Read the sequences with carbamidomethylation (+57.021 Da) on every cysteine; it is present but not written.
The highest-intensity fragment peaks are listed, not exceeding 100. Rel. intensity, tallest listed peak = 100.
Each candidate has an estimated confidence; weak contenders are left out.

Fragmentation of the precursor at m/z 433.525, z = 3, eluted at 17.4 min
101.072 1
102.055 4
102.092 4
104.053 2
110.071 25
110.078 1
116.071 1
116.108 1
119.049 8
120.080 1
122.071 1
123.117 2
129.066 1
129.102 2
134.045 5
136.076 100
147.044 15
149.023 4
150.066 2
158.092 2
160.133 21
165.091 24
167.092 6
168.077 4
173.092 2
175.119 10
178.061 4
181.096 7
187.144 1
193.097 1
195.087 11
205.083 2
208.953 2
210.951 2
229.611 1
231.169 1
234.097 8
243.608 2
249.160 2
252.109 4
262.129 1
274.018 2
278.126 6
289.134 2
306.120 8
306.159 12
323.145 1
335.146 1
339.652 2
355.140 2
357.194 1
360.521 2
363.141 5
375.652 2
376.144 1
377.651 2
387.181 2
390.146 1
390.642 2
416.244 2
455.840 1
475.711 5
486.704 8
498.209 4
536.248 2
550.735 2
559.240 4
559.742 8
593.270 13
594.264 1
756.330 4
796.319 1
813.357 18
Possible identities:
  YQGHGYGTEMR (secure)
Modifications: none
Formula: C55H79N17O18S
Calculated mass: 1297.5510 Da
Share of listed intensity explained: 56%
Cleavages seen: 7 of 10
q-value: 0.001
Peak assignments: [(101.072, "imm. Q"), (102.055, "imm. E"), (104.053, "imm. M"), (110.071, "imm. H"), (136.076, "imm. Y"), (158.092, "y1-NH3+"), (167.092, "int. GH-CO"), (175.119, "y1+"), (195.087, "int. GH"), (243.608, "b4++"), (252.109, "int. GHG"), (289.134, "y2-NH3+"), (306.159, "y2+"), (323.145, "int. QGH"), (475.711, "y8++"), (536.248, "y4+"), (559.240, "y10-H2O++"), (559.742, "y10-NH3++"), (593.270, "y5+"), (756.330, "y6+"), (813.357, "y7+")]

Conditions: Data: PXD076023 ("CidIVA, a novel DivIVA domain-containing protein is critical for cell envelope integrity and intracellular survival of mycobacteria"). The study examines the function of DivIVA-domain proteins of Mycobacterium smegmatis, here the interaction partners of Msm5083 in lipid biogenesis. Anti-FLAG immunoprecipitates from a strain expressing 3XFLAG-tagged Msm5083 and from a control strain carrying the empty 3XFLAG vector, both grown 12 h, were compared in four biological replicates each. Recorded for this sample: organism: Mycobacterium smegmatis; material: cell lysate immunoprecipitate; treatment: anti-FLAG pull-down; time: 12 h growth. The sample was digested using trypsin. Tandem mass spectra were obtained on orbitrap by means of HCD fragmentation.